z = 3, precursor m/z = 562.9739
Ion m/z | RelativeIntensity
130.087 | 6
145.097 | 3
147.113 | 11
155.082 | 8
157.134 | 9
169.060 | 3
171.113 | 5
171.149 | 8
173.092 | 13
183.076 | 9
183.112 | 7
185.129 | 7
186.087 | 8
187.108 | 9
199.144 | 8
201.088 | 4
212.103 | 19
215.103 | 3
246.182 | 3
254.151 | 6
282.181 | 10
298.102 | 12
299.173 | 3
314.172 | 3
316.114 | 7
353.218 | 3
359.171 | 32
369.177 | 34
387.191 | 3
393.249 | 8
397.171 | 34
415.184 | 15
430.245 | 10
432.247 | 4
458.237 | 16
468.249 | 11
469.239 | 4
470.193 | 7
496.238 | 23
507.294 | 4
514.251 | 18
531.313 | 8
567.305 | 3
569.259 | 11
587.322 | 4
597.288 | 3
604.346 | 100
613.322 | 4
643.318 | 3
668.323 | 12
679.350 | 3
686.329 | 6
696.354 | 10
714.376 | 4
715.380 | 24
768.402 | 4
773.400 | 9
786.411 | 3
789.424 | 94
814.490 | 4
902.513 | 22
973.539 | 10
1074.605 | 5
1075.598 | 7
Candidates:
- EADVVVTAIGQPNFVK, confident, 99%
Formula: C76H123N19O24
Intensity explained: 75%
Cleavages seen: 13 of 15
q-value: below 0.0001
Organism: Sordaria macrospora
Fragment annotation:
| m/z | ion |
|---|---|
| 130.087 | y1-NH3 |
| 147.113 | y1 |
| 157.134 | AI-CO internal |
| 171.113 | IG internal |
| 171.149 | VV-CO internal |
| 173.092 | a2 |
| 183.076 | b2-H2O |
| 185.129 | AI internal |
| 186.087 | GQ internal |
| 187.108 | DV-CO internal |
| 199.144 | VV internal |
| 201.088 | b2 |
| 212.103 | PN internal |
| 215.103 | DV internal |
| 246.182 | y2 |
| 254.151 | y4++ |
| 298.102 | b3-H2O |
| 299.173 | IGQ internal |
| 314.172 | DVV internal |
| 316.114 | b3 |
| 359.171 | PNF internal |
| 387.191 | a4 |
| 393.249 | y3 |
| 397.171 | b4-H2O |
| 415.184 | b4 |
| 496.238 | b5-H2O |
| 507.294 | y4 |
| 514.251 | b5 |
| 587.322 | y5-NH3 |
| 604.346 | y5 |
| 613.322 | b6 |
| 696.354 | b7-H2O |
| 714.376 | b7 |
| 715.380 | y6-NH3 |
| 789.424 | y7 |
| 902.513 | y8 |
| 973.539 | y9 |
| 1074.605 | y10 |

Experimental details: The sample under study is from Sordaria macrospora. Recorded for this sample: strain: R19027 (wild type); genotype: wild type; genome: PRJNA391581; material: mycelium; time: 7 days; medium: BMM liquid medium; method: trypsin digestion, pH 8. The proteins underwent trypsin digestion.